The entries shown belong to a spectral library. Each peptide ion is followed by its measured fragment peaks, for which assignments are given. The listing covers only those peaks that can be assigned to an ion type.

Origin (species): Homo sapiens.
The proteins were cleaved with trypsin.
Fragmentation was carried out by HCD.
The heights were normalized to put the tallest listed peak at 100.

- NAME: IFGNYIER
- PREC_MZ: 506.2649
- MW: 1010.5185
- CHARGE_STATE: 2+
mass | I(rel) | ion
----- | ----- | -----
112.09 | 4 | immonium R-NH3
120.08 | 100 | immonium F
136.08 | 31 | immonium Y
158.09 | 6 | y1-NH3
172.07 | 3 | internal GN
175.12 | 41 | y1
233.16 | 36 | a2
261.16 | 6 | b2
287.14 | 4 | y2-NH3
304.16 | 4 | y2
335.14 | 9 | internal GNY
417.25 | 4 | y3
580.31 | 10 | y4
694.35 | 9 | y5
751.37 | 86 | y6
898.44 | 55 | y7
Confidence in the match: 99%

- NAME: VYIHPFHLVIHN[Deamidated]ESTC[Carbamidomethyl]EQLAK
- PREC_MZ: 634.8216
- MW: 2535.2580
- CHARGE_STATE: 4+
mass | I(rel) | ion
----- | ----- | -----
110.07 | 100 | immonium H
120.08 | 12 | immonium F
129.10 | 36 | y1-H2O
130.09 | 20 | y1-NH3
133.04 | 10 | immonium C(cam)
136.08 | 71 | immonium Y
147.11 | 29 | y1
218.15 | 11 | y2
223.16 | 12 | internal IH-CO
235.12 | 6 | internal HP
235.14 | 35 | a2
251.15 | 33 | internal IH
263.14 | 16 | b2
331.23 | 6 | y3
382.19 | 9 | internal HPF
414.22 | 14 | internal YIH
495.28 | 6 | b4-H2O
588.33 | 6 | y5
659.30 | 6 | y11++
675.34 | 7 | y17+++
739.39 | 9 | b6-H2O
748.37 | 13 | y6
797.40 | 7 | b20+++
849.42 | 7 | y7
936.45 | 9 | y8
1012.50 | 16 | y17++
1065.48 | 6 | y9
1180.52 | 11 | y10
1317.56 | 13 | y11
Confidence in the match: 98%

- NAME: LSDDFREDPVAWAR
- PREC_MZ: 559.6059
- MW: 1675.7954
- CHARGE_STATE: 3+
mass | I(rel) | ion
----- | ----- | -----
120.08 | 39 | immonium F
159.09 | 36 | immonium W
173.13 | 32 | a2
175.12 | 55 | y1
201.12 | 32 | b2
503.27 | 52 | y4
623.82 | 77 | y10++
681.34 | 27 | y11++
699.39 | 100 | y6
738.85 | 25 | y12++
782.38 | 47 | y13++
943.47 | 17 | y8
Confidence in the match: 99%

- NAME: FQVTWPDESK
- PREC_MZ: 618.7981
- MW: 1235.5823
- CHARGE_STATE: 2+
mass | I(rel) | ion
----- | ----- | -----
120.08 | 100 | immonium F
129.10 | 12 | y1-H2O
130.09 | 3 | y1-NH3
147.11 | 6 | y1
159.09 | 11 | immonium W
173.13 | 2 | internal VT-CO
183.11 | 4 | internal VT-H2O
201.12 | 5 | internal VT
213.09 | 4 | internal PD
234.15 | 6 | y2
248.14 | 3 | a2
259.11 | 15 | b2-NH3
276.13 | 46 | b2
288.14 | 4 | y5++
342.13 | 10 | internal PDE
345.18 | 7 | y3-H2O
363.19 | 6 | y3
375.20 | 4 | b3
429.16 | 5 | internal PDES
478.22 | 3 | y4
557.26 | 6 | y5-H2O
575.27 | 74 | y5
743.34 | 4 | y6-H2O
744.32 | 4 | y6-NH3
761.35 | 17 | y6
862.39 | 13 | y7
961.46 | 17 | y8
Confidence in the match: 99%